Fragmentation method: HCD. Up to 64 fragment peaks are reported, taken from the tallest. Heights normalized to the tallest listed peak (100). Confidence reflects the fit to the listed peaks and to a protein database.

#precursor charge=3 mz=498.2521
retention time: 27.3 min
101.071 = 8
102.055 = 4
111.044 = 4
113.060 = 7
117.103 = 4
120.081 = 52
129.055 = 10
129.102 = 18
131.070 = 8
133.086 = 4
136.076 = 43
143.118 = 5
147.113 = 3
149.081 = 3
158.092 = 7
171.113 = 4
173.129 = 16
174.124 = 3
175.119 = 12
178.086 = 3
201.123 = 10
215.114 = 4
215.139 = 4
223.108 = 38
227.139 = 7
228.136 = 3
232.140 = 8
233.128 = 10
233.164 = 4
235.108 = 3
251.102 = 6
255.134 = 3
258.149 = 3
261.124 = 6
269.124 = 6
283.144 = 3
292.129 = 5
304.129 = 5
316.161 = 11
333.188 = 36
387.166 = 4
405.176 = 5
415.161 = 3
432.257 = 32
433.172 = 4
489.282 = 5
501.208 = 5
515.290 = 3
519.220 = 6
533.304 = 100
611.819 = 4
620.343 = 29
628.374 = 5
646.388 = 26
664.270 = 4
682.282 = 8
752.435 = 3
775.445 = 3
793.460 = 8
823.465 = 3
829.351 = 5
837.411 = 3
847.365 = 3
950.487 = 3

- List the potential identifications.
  {"SYQGTYFITVTGR": "99%"}

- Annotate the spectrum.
  175.119 -> y(1) +R, 232.140 -> y(2) +G, 333.188 -> y(3) +T, 432.257 -> y(4) +V, 533.304 -> y(5) +T, 646.388 -> y(6) +I, 793.460 -> y(7) +F, 251.102 -> b(2) +SY, 847.365 -> b(7), 158.092 -> y(1)-17, 215.114 -> y(2)-17, 316.161 -> y(3)-17, 515.290 -> y(5)-18, 258.149 -> y(5)-18^2, 628.374 -> y(6)-18, 775.445 -> y(7)-18, 519.220 -> b(5)-18, 682.282 -> b(6)-18, 829.351 -> b(7)-18, 223.108 -> a(2), 173.129 -> internal-TV-28, 201.123 -> internal-TV, 215.139 -> internal-IT, 292.129 -> internal-YQ, 101.071 -> imm. Q, 120.081 -> imm. F, 136.076 -> imm. Y

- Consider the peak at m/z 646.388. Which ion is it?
  The ion y(6) accounts for m/z 646.388: the last 6 residues (ITVTGR), charge 1+.

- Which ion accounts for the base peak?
  The ion observed at m/z 533.304 is y(5). It represents the last 5 residues (TVTGR), charge 1+.